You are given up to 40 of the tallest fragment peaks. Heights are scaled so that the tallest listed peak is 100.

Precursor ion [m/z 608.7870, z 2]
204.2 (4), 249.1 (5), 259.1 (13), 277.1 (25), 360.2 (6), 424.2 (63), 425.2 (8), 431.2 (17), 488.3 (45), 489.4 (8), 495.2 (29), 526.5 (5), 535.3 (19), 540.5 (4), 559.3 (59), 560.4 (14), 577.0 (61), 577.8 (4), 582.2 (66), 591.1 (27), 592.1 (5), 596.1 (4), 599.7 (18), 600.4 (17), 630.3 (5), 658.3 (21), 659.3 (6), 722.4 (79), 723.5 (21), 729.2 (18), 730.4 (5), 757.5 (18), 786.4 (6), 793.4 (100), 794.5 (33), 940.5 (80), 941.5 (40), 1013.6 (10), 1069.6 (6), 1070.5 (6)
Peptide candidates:
1. M(+15.99)EFAYAGGGLGK (prob. 99%)
Intensity explained: 78%
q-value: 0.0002
Species: Mycobacterium tuberculosis
Order not shown by the fragments: G8-L10
Ions assigned:
* 204.2 = y2
* 249.1 = a2
* 259.1 = b2-18
* 277.1 = b2
* 424.2 = b3
* 425.2 = b3 M+1
* 431.2 = y5
* 488.3 = y6
* 489.4 = y6 M+1
* 495.2 = b4
* 535.3 = y11(2+)
* 559.3 = y7
* 560.4 = y7 M+1
* 599.7 = parent-18(2+)
* 630.3 = a5
* 658.3 = b5
* 659.3 = b5 M+1
* 722.4 = y8
* 723.5 = y8 M+1
* 729.2 = b6
* 730.4 = b6 M+1
* 786.4 = b7
* 793.4 = y9
* 794.5 = y9 M+1
* 940.5 = y10
* 941.5 = y10 M+1
* 1013.6 = b10
* 1069.6 = y11
* 1070.5 = b11

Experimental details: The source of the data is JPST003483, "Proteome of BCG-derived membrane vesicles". Sample origin: Mycobacterium tuberculosis variant bovis BCG. The sample: strain: BCG; material: membrane vesicles; extract: SDS-PAGE in-gel tryptic digest. Digestion protease: trypsin. Spectra were acquired on LTQ Orbitrap Velos Pro. Fragment masses are of low resolution, good to about 0.5 m/z.